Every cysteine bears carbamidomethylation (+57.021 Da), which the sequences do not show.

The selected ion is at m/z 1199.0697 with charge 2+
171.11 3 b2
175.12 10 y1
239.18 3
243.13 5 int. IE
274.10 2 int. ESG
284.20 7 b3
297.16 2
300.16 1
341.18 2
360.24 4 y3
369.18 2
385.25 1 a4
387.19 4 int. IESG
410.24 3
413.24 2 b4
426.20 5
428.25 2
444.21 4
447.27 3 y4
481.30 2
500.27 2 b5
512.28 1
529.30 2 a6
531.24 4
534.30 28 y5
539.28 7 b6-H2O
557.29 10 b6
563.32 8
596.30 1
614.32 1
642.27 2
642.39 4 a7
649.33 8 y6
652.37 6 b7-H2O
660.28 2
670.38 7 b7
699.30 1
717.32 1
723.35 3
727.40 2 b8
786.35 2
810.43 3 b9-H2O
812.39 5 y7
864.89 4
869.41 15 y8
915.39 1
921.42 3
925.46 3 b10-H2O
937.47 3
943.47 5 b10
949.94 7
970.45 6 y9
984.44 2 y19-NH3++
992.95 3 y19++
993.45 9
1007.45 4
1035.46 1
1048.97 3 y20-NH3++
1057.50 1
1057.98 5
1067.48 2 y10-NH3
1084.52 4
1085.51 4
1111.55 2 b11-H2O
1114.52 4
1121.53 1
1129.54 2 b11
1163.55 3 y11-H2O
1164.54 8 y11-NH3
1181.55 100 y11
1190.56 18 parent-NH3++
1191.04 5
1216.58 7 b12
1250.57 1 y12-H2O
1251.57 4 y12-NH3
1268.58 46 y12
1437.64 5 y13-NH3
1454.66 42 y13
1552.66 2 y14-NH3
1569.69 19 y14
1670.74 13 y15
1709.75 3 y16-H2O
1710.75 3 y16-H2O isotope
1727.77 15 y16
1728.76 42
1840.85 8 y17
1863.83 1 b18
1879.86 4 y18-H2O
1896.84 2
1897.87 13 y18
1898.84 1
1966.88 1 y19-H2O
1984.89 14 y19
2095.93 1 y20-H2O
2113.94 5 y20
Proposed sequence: GLIESGLGTDWSPNTGYDSSGKR (0.99)
Molecular formula: C102H157N29O38; Monoisotopic mass: 2396.1244 Da; Protein match: Presequence protease, mitochondrial (SMACR_03968, A0A8S9A362); Taxon: Sordaria macrospora; Stretches of unproven order: G1-L2, P13-N14, G21-K22

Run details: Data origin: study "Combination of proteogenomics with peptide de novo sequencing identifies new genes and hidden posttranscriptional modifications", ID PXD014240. The origin of the sample is Sordaria macrospora. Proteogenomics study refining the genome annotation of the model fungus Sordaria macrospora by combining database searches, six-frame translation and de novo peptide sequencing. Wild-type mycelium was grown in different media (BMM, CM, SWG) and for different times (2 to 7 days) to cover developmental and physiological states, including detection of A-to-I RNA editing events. Conditions of this sample: strain: R19027 (wild type); genotype: wild type; genome: PRJNA391581; material: mycelium; time: 7 days; medium: BMM liquid medium; method: trypsin digestion, pH 8. Digestion protease: trypsin.